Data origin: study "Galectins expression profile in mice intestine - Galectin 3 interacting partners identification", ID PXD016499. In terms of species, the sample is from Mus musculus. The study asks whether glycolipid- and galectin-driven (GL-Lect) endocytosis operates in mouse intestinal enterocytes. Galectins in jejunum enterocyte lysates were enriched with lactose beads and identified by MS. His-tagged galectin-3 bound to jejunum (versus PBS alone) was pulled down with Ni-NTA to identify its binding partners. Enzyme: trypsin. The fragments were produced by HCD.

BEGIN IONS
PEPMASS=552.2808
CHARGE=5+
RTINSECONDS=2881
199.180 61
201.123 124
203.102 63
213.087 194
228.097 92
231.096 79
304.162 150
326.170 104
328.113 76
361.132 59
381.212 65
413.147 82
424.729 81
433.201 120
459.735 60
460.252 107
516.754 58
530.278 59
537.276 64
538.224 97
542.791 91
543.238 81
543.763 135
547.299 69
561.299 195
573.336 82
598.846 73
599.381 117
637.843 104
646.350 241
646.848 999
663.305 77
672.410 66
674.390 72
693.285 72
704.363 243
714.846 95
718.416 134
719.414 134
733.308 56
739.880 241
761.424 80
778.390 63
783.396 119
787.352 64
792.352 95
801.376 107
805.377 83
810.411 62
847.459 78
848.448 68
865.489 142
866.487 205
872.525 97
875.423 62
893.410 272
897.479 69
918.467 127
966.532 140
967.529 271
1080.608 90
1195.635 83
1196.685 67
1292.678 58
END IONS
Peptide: VYREDETATEETHPVSWKPEIIK 0.90
Modifications: none
Chemical formula: C123H189N31O41
Monoisotopic mass: 2756.3657 Da
Precursor error: +0.7 ppm
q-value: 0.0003
Source protein: Pleiotropic regulator 1 (Plrg1, Q922V4)
Protein positions: 487-509
Observed mass: 2756.368 Da
Order not shown by the fragments: V1-D5, T9-H13, P14-K18, P19-K23
Matched peaks: y5 = 599.38; y10 = 1196.69; y10++ = 598.85; y15++ = 897.48; b5 = 663.31; b6 = 792.35; b7 = 893.41; b4-H2O = 530.28